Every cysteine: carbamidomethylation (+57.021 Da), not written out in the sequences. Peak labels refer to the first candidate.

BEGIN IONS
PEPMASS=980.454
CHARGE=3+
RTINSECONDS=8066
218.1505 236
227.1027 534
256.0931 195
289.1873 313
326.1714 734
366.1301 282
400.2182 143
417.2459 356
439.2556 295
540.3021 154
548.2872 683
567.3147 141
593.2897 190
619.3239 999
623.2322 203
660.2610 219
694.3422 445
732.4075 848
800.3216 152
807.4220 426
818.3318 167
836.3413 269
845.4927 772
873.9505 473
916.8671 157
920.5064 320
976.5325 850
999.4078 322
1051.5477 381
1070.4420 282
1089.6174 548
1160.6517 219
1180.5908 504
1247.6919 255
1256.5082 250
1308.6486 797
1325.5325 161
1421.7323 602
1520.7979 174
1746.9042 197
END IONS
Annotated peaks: y2 (218.1505) | y3 (289.1873) | SYD internal (366.1301) | y4-NH3 (400.2182) | y4 (417.2459) | y5 (548.2872) | y6 (619.3239) | b7-H2O (660.2610) | y7 (732.4075) | b9-H2O (818.3318) | b9 (836.3413) | y8 (845.4927) | y9 (976.5325) | b10 (999.4078) | b11 (1070.4420) | y10 (1089.6174) | y11 (1160.6517) | y12 (1247.6919) | b13 (1256.5082) | b14-H2O (1325.5325)
Proposed peptides: {"EAGFDGTSAYAGESYDASALMLLAMQAAK": "99%"}
Modified residues: none | Calculated mass: 2938.3365 Da | Intensity explained: 54% | Bond coverage: 15 of 28 | Protein: Amino acid/amide ABC transporter substrate-binding protein, HAAT family (Pden_3932, A1B904) | Protein positions: 290-318 | Species: Paracoccus denitrificans | Residues whose order the peaks leave open: E1-A9, G12-E13, S14-A17, A28-K29
Apparently also in the isolation window: TLPEVIQEMLLTTTSER (2+, m/z 981.02): b5 (540.3021) | y5 (593.2897) | y6 (694.3422) | y7 (807.4220) | y8 (920.5064) | y9 (1051.5477) | y10 (1180.5908) | y11 (1308.6486) | y12 (1421.7323) | y13 (1520.7979) | y15 (1746.9042)

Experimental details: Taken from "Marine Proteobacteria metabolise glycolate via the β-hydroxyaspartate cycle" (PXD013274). The origin of the sample is Paracoccus denitrificans PD1222. Recorded for this sample: strain: PD1222; material: cells; time: mid-exponential phase; extract: SDS lysate, tryptic peptides (SP3). The digestion used trypsin. Measurements were performed with Q Exactive as the instrument.